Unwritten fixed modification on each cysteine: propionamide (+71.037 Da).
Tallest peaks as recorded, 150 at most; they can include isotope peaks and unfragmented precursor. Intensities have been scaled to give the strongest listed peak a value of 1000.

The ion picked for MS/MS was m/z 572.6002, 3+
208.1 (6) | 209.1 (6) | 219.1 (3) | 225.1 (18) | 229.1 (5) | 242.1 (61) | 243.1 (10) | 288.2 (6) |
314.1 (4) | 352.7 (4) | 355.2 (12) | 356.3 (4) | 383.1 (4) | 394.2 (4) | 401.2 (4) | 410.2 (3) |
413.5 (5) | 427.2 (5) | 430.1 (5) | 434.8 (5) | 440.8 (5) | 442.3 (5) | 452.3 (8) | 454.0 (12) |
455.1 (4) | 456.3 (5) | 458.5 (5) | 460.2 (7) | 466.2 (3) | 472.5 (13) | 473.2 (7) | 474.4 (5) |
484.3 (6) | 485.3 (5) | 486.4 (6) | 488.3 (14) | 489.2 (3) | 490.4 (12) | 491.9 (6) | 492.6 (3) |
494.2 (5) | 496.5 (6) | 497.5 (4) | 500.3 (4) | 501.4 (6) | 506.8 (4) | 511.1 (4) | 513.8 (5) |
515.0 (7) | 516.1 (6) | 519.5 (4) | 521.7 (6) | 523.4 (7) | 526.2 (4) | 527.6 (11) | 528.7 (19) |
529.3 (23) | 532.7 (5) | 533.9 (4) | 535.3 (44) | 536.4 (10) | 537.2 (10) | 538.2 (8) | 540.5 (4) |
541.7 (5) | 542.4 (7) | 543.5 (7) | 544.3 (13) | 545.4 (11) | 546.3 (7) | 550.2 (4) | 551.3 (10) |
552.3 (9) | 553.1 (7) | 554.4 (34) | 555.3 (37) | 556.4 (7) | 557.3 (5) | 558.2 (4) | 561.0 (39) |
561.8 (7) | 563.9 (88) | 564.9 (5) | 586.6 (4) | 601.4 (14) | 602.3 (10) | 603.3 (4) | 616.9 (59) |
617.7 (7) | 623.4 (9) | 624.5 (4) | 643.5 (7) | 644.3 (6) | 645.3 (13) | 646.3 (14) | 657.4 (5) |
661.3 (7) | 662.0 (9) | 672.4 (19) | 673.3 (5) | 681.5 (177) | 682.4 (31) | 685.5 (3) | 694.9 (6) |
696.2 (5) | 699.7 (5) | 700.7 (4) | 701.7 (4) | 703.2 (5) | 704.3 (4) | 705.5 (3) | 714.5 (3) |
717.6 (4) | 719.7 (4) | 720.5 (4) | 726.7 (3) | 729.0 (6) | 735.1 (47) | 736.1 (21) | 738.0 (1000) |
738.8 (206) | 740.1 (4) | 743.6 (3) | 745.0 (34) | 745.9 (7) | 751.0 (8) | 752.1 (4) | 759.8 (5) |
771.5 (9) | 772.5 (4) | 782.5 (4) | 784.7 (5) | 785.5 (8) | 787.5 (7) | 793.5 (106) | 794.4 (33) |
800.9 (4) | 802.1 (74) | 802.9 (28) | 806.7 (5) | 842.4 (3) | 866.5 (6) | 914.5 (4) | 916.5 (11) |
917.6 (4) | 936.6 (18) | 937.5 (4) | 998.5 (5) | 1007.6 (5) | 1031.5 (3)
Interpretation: IQIEYYSDEDRER
ID confidence: 99%
Runners-up: n/a
Modified residues: none
Precursor error: -0.6 ppm
Matched intensity: 47%
Order not shown by the fragments: Y6-R13
Marked peaks: 535.3 y8++, 616.9 y9++, 681.5 y10++, 738.0 y11++, 802.1 y12++, 242.1 b2+

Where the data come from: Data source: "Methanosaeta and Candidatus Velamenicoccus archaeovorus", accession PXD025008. Sample conditions: run type: fraction series; organism: Methanosaeta and Candidatus Velamenicoccus archaeovorus (enrichment culture); material: cells; medium: methanogenic medium with limonene as carbon source; extract: 10 000 S pellet (10kS cells); fraction: gel slice 02. Enzymatic digestion was performed using trypsin. Fragmentation by CID; spectra measured on LTQ Orbitrap Velos. MS2 resolution: low (0.5 m/z tolerance).